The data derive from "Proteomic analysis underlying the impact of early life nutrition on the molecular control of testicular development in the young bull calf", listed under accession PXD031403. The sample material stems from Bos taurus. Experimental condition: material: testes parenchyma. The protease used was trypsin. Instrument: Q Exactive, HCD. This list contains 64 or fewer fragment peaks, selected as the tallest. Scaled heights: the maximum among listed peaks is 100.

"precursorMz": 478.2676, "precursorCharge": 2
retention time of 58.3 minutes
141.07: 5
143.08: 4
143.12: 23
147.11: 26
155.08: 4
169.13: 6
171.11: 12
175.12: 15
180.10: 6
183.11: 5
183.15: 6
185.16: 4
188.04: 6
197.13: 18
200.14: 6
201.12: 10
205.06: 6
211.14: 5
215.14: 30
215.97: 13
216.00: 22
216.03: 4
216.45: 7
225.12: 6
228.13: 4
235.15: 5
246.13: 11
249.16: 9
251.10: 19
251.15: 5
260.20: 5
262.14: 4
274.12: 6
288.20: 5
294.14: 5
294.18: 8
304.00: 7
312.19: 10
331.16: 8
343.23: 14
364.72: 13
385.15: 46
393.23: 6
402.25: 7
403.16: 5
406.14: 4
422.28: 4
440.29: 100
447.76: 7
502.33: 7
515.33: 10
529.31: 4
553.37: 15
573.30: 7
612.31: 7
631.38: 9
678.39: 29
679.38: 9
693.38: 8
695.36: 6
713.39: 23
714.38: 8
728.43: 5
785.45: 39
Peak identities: 147.11 y1; 343.23 y3; 440.29 y4; 553.37 y5; 713.39 y6; 403.16 b3; 422.28 y4-H2O; 225.12 b2-H2O; 385.15 b3-H2O; 215.14 a2; 294.18 PPV internal
First choice: ELC(cam)LPPVK [high]
Molecular formula: C43H74N10O12S | Calculated mass: 954.5208 Da | Error: -0.2 ppm | Intensity explained: 37% | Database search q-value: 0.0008 | Neutral mass: 954.521 Da
Looks chimeric with: AVGPETLLR (2+, m/z 478.28): 171.11 b2; 175.12 y1; 228.13 b3; 288.20 y2; 502.33 y4; 631.38 y5; 728.43 y6; 785.45 y7